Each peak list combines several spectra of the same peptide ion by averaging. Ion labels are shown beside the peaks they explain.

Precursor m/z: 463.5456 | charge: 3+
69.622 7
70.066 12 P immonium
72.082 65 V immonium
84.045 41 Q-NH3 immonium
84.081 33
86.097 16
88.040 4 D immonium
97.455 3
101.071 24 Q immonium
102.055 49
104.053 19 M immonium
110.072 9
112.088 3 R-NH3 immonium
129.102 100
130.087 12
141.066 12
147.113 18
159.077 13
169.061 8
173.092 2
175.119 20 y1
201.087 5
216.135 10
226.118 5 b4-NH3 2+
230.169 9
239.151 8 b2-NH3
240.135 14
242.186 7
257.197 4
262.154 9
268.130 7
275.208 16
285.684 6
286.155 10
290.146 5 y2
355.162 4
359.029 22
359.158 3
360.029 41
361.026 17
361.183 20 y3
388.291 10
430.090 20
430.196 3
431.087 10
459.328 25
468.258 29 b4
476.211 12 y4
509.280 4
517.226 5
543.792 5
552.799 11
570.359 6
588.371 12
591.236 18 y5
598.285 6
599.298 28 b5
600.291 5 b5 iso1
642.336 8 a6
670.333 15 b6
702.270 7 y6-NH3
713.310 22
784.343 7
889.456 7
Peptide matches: {"VRPDMAQN(+0.98)N(+0.98)ADR": "secure"}
Modified residues: deamidation on N8 and deamidation on N9
Calculated mass: 1387.6150 Da
Matched intensity: 36%
Backbone bonds with an ion: 8 of 11
Protein: Antigen 43 (flu, P39180)
Position in protein: 615-626

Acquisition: Taxon: Escherichia coli. For these spectra the fragmentation method was HCD.